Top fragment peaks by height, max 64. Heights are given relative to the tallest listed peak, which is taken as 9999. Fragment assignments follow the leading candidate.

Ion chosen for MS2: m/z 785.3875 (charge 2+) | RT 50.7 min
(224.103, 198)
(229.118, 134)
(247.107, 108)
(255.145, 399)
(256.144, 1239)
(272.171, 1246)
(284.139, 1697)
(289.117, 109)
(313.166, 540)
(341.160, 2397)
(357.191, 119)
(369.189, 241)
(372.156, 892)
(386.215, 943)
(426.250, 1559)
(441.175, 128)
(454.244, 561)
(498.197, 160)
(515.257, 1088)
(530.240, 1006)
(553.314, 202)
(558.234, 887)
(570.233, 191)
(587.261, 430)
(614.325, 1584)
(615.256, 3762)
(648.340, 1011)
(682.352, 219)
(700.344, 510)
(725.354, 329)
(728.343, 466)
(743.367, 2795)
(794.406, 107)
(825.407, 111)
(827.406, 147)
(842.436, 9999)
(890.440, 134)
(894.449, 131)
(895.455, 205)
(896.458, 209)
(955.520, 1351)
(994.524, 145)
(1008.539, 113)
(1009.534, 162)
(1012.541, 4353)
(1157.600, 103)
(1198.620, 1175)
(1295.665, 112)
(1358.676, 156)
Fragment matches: y2 = 272.171; y3 = 386.215; y4 = 515.257; y5 = 614.325; y6 = 743.367; y7 = 842.436; y8 = 955.520; y9 = 1012.541; y10 = 1198.620; y11 = 1295.665; y11++ = 648.340; b3 = 372.156; b4 = 558.234; b5 = 615.256; b6 = 728.343; b7 = 827.406; y2-NH3 = 255.145; y3-NH3 = 369.189; y6-H2O = 725.354; y7-NH3 = 825.407; y9-H2O = 994.524; a2 = 247.107; a4 = 530.240; a5 = 587.261; a6 = 700.344; int VE = 229.118; int PW-CO = 256.144; int PW = 284.139; int PWG = 341.160; int WGI = 357.191; int PWGI = 454.244; int PWGIV = 553.314; int PWGIVE = 682.352
Candidate: [-17.0265]-QYPWGIVEVENPR (confidence 99%)
Modifications: cyclisation to pyroglutamate on the N-terminus; Chemical formula: C73H104N18O21; Calculated monoisotopic mass: 1568.7623 Da; Share of listed intensity explained: 91%; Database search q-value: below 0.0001; Protein match: Septin-type G domain-containing protein (CTHT_0011000, G0S0R8); Organism: Chaetomium thermophilum; Residues the ladder does not order: Q1-Y2, P12-R13

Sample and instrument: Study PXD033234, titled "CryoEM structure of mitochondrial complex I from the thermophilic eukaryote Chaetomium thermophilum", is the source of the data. Sample origin: Thermochaetoides thermophila. Sample conditions: material: purified mitochondrial complex I. Protease: trypsin. Spectra were acquired by HCD fragmentation; the instrument was Orbitrap Fusion Lumos.